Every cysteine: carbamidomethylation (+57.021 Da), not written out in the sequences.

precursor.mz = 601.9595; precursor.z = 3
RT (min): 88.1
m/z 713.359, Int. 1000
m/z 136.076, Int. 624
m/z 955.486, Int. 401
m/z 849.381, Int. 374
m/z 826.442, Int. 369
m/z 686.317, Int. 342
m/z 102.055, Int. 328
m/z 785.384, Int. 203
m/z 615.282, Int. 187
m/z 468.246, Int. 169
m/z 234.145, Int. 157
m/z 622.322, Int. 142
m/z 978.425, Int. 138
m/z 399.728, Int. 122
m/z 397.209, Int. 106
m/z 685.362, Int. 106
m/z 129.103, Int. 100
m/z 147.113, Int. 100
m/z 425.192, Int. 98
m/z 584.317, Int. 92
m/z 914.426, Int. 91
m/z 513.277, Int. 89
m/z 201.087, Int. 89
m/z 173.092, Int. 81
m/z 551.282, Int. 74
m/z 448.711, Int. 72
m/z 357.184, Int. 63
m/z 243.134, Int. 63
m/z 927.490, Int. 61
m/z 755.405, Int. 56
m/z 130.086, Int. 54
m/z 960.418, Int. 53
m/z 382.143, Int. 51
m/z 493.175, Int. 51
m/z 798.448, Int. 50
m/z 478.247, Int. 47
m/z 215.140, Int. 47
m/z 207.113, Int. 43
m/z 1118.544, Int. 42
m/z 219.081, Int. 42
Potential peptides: {"AEVRGAEIEYAM[+15.9949]AYSK": "99%"}
PTMs: oxidation on M12 | Monoisotopic mass: 1802.8509 Da | Protein match: Myeloid-derived growth factor (MYDGF, Q969H8) | Measured neutral mass: 1802.857 Da | Order taken from the database: A1-E2, V3-G5
Ion assignments: 713.359 (b(7)); 136.076 (imm. Y); 955.486 (b(9)); 849.381 (y(7)); 826.442 (b(8)); 686.317 (y(6)); 102.055 (imm. E); 785.384 (y(7)-CH4SO); 615.282 (y(5)); 468.246 (y(4)); 234.145 (y(2)); 622.322 (y(6)-CH4SO); 978.425 (y(8)); 397.209 (y(3)); 685.362 (a(7)); 129.103 (y(1)-H2O); 147.113 (y(1)); 425.192 (y(7)²⁺); 584.317 (b(6)); 914.426 (y(8)-CH4SO); 513.277 (b(5)); 201.087 (b(2)); 173.092 (a(2)); 551.282 (y(5)-CH4SO); 357.184 (b(7)²⁺); 243.134 (int EI); 927.490 (a(9)); 130.086 (y(1)-NH3); 960.418 (y(8)-H2O); 382.143 (int YAM[+15.9949]); 798.448 (a(8)); 478.247 (b(9)²⁺); 215.140 (int EI-CO); 1118.544 (b(10)); 219.081 (int AM[+15.9949])

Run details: The sample originates from Homo sapiens. The sample: method: Q Exactive, LC-MS/MS. The digest was prepared with trypsin. The fragments were produced by HCD.